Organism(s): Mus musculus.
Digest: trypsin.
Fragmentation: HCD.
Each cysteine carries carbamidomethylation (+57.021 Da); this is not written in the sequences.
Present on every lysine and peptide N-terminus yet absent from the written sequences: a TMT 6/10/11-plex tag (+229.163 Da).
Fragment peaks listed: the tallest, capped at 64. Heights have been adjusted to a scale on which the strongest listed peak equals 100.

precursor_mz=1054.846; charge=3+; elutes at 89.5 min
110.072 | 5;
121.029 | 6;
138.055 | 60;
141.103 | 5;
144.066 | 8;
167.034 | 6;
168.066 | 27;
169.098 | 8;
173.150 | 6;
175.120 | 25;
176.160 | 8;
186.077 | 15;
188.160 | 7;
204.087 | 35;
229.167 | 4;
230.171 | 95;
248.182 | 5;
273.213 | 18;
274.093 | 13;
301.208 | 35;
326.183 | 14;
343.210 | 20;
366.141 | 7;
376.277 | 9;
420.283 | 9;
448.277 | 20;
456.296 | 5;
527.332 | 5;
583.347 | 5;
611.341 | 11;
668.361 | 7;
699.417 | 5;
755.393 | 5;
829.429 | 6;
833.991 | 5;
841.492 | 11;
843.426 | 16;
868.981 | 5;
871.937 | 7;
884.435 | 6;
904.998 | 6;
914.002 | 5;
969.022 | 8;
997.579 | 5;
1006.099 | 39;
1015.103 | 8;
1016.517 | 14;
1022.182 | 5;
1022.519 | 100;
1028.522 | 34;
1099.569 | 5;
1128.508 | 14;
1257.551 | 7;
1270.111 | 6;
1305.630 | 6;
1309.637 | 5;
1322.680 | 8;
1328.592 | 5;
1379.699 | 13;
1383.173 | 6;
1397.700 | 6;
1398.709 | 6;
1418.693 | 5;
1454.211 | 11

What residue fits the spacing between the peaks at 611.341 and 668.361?
Observed 57.020, residue mass 57.021, matched to glycine (G).

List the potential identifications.
  AFYGSEEDEAKGPGS[Phospho]EEAATAALPAR (99%)

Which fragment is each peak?
175.120 is y1+, 230.171 is cleaved tag, 273.213 is a1+, 301.208 is b1+, 326.183 is y3-NH3+, 343.210 is y3+, 420.283 is a2+, 448.277 is b2+, 456.296 is y4+, 527.332 is y5+, 583.347 is a3+, 611.341 is b3+, 668.361 is b4+, 699.417 is y7+, 755.393 is b5+, 841.492 is y9+, 843.426 is b11++, 868.981 is y16-H3PO4++, 871.937 is b12++, 884.435 is b6+, 969.022 is y18-H3PO4++, 1022.182 is precursor-H3PO4+++, 1099.569 is y11+, 1128.508 is b8+, 1257.551 is b9+, 1322.680 is y14-H3PO4+, 1328.592 is b10+, 1379.699 is y15-H3PO4+

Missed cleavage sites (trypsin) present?
Number missed: 1, directly after K11.